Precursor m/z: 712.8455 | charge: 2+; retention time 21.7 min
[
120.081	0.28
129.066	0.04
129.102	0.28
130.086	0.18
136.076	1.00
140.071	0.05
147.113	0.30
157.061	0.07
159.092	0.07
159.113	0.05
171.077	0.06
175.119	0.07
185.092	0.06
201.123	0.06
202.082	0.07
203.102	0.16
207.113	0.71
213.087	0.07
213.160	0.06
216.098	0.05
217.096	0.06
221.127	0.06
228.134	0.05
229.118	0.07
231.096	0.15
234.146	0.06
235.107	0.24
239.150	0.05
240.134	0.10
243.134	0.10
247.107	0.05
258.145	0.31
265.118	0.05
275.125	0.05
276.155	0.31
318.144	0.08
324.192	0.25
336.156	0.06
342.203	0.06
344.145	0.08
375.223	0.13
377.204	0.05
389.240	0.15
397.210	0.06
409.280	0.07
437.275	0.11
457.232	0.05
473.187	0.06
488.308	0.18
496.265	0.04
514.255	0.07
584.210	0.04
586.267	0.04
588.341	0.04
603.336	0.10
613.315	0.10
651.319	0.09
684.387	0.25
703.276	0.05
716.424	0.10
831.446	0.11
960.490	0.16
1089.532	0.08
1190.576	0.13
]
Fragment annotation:
- y1-H2O, 129.102
- y1-NH3, 130.086
- immonium Y, 136.076
- y1, 147.113
- internal-DL-CO, 201.123
- internal-TE-CO, 203.102
- a2, 207.113
- internal-TE-H2O, 213.087
- internal-LV, 213.160
- b2-H2O, 217.096
- internal-DL, 229.118
- internal-TE, 231.096
- b2, 235.107
- internal-YT-H2O, 247.107
- y2-H2O, 258.145
- internal-YT, 265.118
- y2, 276.155
- b3-H2O, 318.144
- b3, 336.156
- internal-LDL, 342.203
- internal-DLD, 344.145
- y3, 375.223
- internal-DLDL, 457.232
- internal-EDLD, 473.187
- y4, 488.308
- y5, 603.336
- y6, 716.424
- y7, 831.446
- y8, 960.490
- y9, 1089.532
- y10, 1190.576
Call: AYTEEDLDLVEK
How sure: 99%
Other candidates: none close
Formula: C62H97N13O25
Calculated monoisotopic mass: 1423.6719 Da
Precursor error: +3.2 ppm
Share of listed intensity explained: 66%
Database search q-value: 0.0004
Protein match: C-1-tetrahydrofolate synthase, cytoplasmic (Mthfd1, Q922D8)
Order not shown by the fragments: A1-Y2

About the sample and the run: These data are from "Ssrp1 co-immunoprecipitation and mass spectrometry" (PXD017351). Derived from Mus musculus. Conditions of this sample: strain: E14 embryonic stem cells; material: cells; treatment: bait: 3HA-Ssrp1; extract: anti-HA immunoprecipitation. The protease used was trypsin. Instrument: Q Exactive (fragmentation by HCD).